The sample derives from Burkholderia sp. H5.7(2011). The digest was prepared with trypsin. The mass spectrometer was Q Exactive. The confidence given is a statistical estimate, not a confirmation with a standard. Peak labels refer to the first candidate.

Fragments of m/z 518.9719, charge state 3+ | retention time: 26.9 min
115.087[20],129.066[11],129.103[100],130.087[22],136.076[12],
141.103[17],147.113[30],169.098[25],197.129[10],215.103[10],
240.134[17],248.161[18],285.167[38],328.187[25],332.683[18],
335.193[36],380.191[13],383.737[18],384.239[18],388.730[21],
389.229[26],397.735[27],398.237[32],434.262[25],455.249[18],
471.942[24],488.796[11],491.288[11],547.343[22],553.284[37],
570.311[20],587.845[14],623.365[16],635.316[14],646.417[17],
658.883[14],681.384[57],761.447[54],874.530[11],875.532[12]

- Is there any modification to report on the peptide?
  None to report.

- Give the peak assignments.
  147.113 [y1] | 248.161 [y2] | 335.193 [y3] | 434.262 [y4] | 547.343 [y5] | 646.417 [y6] | 761.447 [y7] | 874.530 [y8] | 129.066 [b2] | 285.167 [b3] | 553.284 [b6] | 681.384 [b7] | 397.735 [b8²⁺] | 455.249 [b9²⁺] | 129.103 [y1-H2O] | 130.087 [y1-NH3] | 332.683 [b7-NH3²⁺] | 388.730 [b8-H2O²⁺] | 215.103 [internal DV] | 328.187 [internal IDV]

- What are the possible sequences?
  GARPGNKIDVIVSTK, probability 99%

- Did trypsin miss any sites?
  Missed sites: 1, after K7.

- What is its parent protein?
  Uncharacterized protein (WJ68_12350, A0A106QUA6, Burkholderia ubonensis), residues 187 to 201.

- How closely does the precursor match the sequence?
  The calculated value is m/z 518.9703, and the resulting error is +3.2 ppm.

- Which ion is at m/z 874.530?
  It is y8 at m/z 874.530: the last 8 residues (IDVIVSTK), charge 1+.